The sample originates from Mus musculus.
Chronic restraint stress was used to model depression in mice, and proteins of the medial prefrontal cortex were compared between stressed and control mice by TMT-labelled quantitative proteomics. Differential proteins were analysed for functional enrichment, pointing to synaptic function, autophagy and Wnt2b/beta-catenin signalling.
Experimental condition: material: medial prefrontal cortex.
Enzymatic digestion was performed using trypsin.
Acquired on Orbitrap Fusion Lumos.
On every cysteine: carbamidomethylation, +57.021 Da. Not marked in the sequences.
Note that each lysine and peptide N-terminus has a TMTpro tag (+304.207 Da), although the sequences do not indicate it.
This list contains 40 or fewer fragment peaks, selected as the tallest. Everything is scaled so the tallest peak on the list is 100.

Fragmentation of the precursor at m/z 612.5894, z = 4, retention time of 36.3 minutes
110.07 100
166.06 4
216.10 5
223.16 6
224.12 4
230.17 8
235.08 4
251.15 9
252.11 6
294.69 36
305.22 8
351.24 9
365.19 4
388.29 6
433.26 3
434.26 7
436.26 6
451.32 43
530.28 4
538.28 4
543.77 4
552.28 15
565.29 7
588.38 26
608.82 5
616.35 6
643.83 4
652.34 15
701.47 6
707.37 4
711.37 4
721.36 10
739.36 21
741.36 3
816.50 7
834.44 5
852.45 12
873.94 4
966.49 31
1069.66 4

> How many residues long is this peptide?
Residue count: 16.

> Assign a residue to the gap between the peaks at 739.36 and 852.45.
It works out to 113.09, which fits leucine or isoleucine (L/I) (residue mass 113.08).

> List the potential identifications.
MESSINHISQTVDIHK (almost certain, 99%)

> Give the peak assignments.
y1 = 451.32, y2 = 588.38, y2^2 = 294.69, y3 = 701.47, y3^2 = 351.24, y4 = 816.50, y8^2 = 616.35, b1 = 436.26, b2 = 565.29, b3 = 652.34, b4 = 739.36, b5 = 852.45, b6 = 966.49, b7^2 = 552.28, b8^2 = 608.82, b13^2 = 873.94, b4-H2O = 721.36, b5-H2O = 834.44, b7-NH3^2 = 543.77, b9-NH3^2 = 643.83, b10-H2O^2 = 707.37, a4 = 711.37, SQ internal = 216.10, HI-CO internal = 223.16, NH-CO internal = 224.12, HI internal = 251.15, NH internal = 252.11, INH internal = 365.19, H immonium = 110.07, intact tag = 305.22

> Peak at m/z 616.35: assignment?
m/z 616.35, ion y8^2, the last 8 residues (SQTVDIHK), charge 2+.